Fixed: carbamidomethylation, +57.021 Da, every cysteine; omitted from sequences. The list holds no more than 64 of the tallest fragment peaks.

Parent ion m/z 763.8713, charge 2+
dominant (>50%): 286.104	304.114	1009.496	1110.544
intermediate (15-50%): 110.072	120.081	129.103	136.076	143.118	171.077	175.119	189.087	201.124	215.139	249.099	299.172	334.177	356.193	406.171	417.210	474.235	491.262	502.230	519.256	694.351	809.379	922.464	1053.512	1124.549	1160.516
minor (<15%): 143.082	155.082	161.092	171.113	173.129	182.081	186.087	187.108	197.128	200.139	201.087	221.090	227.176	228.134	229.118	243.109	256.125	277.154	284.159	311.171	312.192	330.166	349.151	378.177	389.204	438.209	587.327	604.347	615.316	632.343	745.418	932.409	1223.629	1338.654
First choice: STDITSLDQYVER (99%)
PTMs: none
Elemental formula: C64H103N17O26
Calculated mass: 1525.7260 Da
Precursor error: +1.3 ppm
Backbone bonds with an ion: 8 of 12
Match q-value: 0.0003
Taxon: Mus musculus
Observed mass: 1525.728 Da
Termini: one end was not made by the enzyme
Residues the ladder does not order: S1-T2, Q9-E12
Matched peaks:
| m/z | ion |
|---|---|
| 175.119 | y1 |
| 694.351 | y5 |
| 809.379 | y6 |
| 922.464 | y7 |
| 1009.496 | y8 |
| 1110.544 | y9 |
| 1223.629 | y10 |
| 1338.654 | y11 |
| 189.087 | b2 |
| 304.114 | b3 |
| 171.077 | b2-H2O |
| 286.104 | b3-H2O |
| 161.092 | a2 |
| 330.166 | internal TDI |
| 136.076 | immonium Y |

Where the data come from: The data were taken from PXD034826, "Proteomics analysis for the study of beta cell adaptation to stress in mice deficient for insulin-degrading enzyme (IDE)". The sample derives from Mus musculus. Experimental condition: strain: NOD; material: pancreatic islets. The peptides come from proteins digested with trypsin. Note that the instrument was timsTOF. Note that fragments of known charge are reported as if singly charged.